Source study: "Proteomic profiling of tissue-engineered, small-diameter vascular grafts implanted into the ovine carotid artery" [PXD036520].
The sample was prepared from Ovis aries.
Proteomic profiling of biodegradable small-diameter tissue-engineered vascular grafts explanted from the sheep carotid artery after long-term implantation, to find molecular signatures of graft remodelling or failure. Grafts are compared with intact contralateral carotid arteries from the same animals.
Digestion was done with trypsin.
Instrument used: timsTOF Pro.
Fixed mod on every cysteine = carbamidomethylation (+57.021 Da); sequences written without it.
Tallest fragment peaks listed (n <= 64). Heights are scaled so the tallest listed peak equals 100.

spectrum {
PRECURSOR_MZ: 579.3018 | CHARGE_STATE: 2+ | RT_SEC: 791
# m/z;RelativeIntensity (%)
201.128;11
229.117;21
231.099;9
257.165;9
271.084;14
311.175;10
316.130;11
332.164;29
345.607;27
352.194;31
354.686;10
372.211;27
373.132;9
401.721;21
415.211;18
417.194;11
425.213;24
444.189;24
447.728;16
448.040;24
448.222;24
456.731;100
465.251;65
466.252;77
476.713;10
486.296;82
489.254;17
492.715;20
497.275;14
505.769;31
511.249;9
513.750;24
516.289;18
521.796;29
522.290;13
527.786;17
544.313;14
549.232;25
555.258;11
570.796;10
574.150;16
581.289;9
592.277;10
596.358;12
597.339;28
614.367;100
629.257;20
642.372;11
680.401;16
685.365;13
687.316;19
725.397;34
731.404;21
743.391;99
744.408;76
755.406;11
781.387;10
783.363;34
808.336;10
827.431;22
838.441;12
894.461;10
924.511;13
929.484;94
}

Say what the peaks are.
{"486.296": "y5", "614.367": "y6", "743.391": "y7", "372.211": "y7++", "929.484": "y8", "465.251": "y8++", "521.796": "y9++", "229.117": "b2", "597.339": "y6-NH3", "725.397": "y7-H2O", "456.731": "y8-NH3++", "783.363": "b6-NH3", "570.796": "p-NH3++", "316.130": "WE internal", "444.189": "WEQ internal"}

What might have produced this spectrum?
1. DLWEQKGGPK	high, 95%